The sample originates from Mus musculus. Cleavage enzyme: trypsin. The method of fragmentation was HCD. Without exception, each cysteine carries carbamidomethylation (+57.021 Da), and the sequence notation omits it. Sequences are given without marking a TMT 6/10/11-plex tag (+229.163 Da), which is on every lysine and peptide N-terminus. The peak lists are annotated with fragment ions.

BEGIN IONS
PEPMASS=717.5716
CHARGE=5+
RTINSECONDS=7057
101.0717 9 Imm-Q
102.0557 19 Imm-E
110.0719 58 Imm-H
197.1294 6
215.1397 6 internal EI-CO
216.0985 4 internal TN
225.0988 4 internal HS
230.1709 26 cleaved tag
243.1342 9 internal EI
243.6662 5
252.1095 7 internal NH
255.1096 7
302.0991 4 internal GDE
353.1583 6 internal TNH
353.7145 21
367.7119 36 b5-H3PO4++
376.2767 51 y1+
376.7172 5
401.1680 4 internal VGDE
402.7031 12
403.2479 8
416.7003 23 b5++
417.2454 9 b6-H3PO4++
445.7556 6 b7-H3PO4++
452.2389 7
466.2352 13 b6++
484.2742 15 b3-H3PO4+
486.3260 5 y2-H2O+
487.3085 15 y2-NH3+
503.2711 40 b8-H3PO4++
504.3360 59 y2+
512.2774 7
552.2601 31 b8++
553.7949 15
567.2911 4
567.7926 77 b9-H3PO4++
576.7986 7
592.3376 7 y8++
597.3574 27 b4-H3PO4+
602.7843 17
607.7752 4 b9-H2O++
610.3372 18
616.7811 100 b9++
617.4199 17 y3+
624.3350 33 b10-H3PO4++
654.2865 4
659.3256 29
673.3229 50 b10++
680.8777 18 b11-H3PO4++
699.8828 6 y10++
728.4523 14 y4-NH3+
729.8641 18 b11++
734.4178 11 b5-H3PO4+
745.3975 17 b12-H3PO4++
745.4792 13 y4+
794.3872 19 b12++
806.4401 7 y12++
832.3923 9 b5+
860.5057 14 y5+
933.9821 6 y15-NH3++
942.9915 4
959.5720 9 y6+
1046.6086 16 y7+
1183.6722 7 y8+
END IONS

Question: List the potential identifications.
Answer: QGS[Phospho]LHVGDEILEINGTNVTNHSVDQLQK
How sure: confident

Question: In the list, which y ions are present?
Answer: y1, y2, y3, y4, y5, y6, y7, y8, y10 and y12.

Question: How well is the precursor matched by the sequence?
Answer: m/z calculated: 717.5690. Resulting error: +3.7 ppm.

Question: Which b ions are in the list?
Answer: b5, b6, b8, b9, b10, b11 and b12.

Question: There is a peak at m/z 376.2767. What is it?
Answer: Ion y1+ is the peak at m/z 376.2767: the last residue (K), charge 1+.